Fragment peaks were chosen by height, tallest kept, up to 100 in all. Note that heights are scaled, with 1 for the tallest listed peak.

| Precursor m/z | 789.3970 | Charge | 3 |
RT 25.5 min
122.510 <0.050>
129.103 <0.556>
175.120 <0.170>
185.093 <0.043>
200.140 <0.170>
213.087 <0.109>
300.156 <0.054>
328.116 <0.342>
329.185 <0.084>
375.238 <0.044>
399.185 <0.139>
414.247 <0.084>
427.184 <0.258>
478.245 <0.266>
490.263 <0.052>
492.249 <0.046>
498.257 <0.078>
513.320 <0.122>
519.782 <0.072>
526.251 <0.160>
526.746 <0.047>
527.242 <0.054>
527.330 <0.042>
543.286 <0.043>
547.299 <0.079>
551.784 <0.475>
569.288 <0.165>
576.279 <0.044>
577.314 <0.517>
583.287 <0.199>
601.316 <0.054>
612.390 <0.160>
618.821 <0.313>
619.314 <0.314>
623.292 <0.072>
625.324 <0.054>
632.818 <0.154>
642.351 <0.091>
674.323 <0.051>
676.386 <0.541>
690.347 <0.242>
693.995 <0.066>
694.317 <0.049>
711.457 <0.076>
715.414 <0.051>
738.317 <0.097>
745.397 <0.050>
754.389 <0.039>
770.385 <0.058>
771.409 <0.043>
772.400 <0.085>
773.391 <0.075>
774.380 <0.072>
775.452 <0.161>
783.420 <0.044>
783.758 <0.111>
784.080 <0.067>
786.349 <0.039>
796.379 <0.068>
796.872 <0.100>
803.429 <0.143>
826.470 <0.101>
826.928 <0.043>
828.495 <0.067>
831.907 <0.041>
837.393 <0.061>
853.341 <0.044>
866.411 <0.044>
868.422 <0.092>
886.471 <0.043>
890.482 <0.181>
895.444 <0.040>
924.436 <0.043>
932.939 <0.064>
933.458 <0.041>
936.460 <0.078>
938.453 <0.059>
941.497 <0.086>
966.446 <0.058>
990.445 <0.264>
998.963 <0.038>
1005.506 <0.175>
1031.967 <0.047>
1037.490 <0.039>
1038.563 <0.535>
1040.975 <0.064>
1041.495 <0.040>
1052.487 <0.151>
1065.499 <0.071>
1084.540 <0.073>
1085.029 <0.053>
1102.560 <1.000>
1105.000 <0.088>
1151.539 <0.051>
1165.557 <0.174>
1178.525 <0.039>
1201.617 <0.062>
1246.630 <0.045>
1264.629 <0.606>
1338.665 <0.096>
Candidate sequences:
1) AKEYMDKGELVPDDVVVGM[Oxidation]VR (0.99)
Modified residues: oxidation on M19 | Chemical formula: C102H168N26O34S2 | Monoisotopic mass: 2365.1658 Da | Mass error: +1.4 ppm | Cleavages seen: 16 of 20 | Protein match: Adenylate kinase (adk, A0A1M6DJV5) | Location: 49-69 | Precursor neutral mass: 2365.169 Da
Fragment annotation: 175.120 is y1; 185.093 is internal PD-CO; 200.140 is b2; 213.087 is internal PD; 300.156 is internal GEL; 328.116 is internal PDD; 329.185 is b3; 414.247 is y4-CH4SO; 427.184 is internal VPDD; 478.245 is y4; 492.249 is b4; 513.320 is y5-CH4SO; 519.782 is y10-CH4SO 2+; 526.251 is internal PDDVV; 526.746 is b9 2+; 551.784 is y10 2+; 577.314 is y5; 583.287 is b10 2+; 601.316 is y11 2+; 623.292 is b5; 625.324 is internal PDDVVV; 632.818 is b11 2+; 676.386 is y6; 711.457 is y7-CH4SO; 738.317 is b6; 775.452 is y7; 796.379 is b14 2+; 837.393 is b15-NH3 2+; 866.411 is b7; 890.482 is y8; 895.444 is b16 2+; 936.460 is b17-NH3 2+; 1005.506 is y9; 1038.563 is y10-CH4SO; 1052.487 is b9; 1084.540 is y10-H2O; 1102.560 is y10; 1165.557 is b10; 1201.617 is y11; 1246.630 is b11-H2O; 1264.629 is b11

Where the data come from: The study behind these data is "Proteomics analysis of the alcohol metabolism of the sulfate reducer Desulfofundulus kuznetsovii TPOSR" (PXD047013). Species of origin: Desulfofundulus sp. TPOSR. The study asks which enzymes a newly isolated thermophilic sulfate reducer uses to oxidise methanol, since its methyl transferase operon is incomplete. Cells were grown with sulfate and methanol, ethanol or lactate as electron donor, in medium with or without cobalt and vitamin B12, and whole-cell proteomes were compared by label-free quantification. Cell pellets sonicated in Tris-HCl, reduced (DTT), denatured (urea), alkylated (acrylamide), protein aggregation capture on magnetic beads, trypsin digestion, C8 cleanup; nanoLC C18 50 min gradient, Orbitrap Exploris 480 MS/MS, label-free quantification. The sample: strain: TPOSR (DSM 110707); genome: GCF_011393055.1; material: cells; treatment: lactate (20 mM) as electron donor; time: mid-exponential phase. Enzymatic digestion was performed using trypsin. Recorded with HCD fragmentation (instrument: Orbitrap Exploris 480).